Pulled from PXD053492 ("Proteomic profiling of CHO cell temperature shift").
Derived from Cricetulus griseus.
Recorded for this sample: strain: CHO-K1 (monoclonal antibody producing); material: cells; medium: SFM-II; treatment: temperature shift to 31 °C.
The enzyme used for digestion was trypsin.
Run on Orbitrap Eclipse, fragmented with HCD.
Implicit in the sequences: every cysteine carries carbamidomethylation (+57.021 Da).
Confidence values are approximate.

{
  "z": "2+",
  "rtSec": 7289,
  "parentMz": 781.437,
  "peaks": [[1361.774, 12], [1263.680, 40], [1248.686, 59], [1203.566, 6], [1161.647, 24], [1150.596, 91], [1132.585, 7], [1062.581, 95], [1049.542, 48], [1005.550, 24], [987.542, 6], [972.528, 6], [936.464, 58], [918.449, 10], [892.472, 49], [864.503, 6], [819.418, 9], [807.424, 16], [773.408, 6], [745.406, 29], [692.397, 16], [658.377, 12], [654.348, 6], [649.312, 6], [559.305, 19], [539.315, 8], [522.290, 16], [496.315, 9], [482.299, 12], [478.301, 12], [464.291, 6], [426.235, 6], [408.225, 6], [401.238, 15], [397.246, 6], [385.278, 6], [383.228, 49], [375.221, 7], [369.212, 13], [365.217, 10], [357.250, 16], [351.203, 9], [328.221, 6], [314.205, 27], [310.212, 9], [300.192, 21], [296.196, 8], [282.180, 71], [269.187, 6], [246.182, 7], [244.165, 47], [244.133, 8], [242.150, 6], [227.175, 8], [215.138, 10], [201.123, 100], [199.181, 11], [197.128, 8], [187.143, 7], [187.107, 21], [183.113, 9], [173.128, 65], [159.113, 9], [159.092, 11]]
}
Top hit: SLISVGLFSVSDLPK, 0.99
Modifications: none
Elemental formula: C72H120N16O22
Neutral mass: 1560.859 Da
Termini: one end was not made by the enzyme
Matched peaks:
ion	m/z
SV-CO internal	159.113
a2	173.128
b2-H2O	183.113
SV internal	187.107
LI-CO internal	199.181
b2	201.123
LI internal	227.175
y2	244.165
ISV-H2O internal	282.180
b3-H2O	296.196
ISV internal	300.192
b3	314.205
y3	357.250
b4-H2O	383.228
b4	401.238
b5-H2O	482.299
b6-H2O	539.315
y5	559.305
y6	658.377
y7	745.406
y8	892.472
y9-H2O	987.542
y9	1005.550
y10	1062.581
y11	1161.647
y12	1248.686
y13	1361.774